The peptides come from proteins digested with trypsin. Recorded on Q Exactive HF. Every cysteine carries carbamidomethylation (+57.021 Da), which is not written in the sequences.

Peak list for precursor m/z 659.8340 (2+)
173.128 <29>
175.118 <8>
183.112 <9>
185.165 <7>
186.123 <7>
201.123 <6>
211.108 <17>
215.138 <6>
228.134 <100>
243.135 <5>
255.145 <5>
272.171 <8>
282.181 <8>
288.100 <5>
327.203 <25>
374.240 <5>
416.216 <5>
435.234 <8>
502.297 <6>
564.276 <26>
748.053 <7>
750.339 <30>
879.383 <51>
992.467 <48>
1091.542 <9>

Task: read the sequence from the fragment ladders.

Precursor: m/z 659.8340; charge: 2+; neutral mass: 1317.653 Da.

y-ion series, C-terminus onward, starting at 19.018 (water plus a proton):
y1 175.118: +156.100 = R
y2 272.171: +97.053 = P
y3 435.234: +163.063 = Y
y4 564.276: +129.042 = E
y? 750.339: +186.063 = perhaps W, or A + D, or E + G (order unknown)
y? 879.383: +129.044 = E
y? 992.467: +113.084 = L/I
y? 1091.542: +99.075 = V
From the final y ion to the whole peptide (MH+): 227.12 = perhaps A + R, or L/I + N, or Q + V (order unknown)

With a proton (1.007) as the starting point, the b ladder from the N-terminus reads:
b2 228.134: +227.127 = perhaps A + R, or L/I + N, or Q + V (order unknown)
b3 327.203: +99.069 = V

Partial sequence: (227.127 Da)VLE(186.063 Da)EYPR. L stands for leucine or isoleucine, which have the same mass.

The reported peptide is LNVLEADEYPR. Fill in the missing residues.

LN weighs 227.127, for the gap of 227.127.
AD weighs 186.064, for the gap of 186.063.
The whole peptide comes to 1317.656 Da, against 1317.653 measured.

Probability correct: 99%
Ions assigned:
* 175.118 = y1
* 211.108 = b2-NH3
* 215.138 = int. LE-CO
* 228.134 = b2
* 243.135 = int. LE
* 255.145 = y2-NH3
* 272.171 = y2
* 327.203 = b3
* 435.234 = y3
* 564.276 = y4
* 750.339 = y6
* 879.383 = y7
* 992.467 = y8
* 1091.542 = y9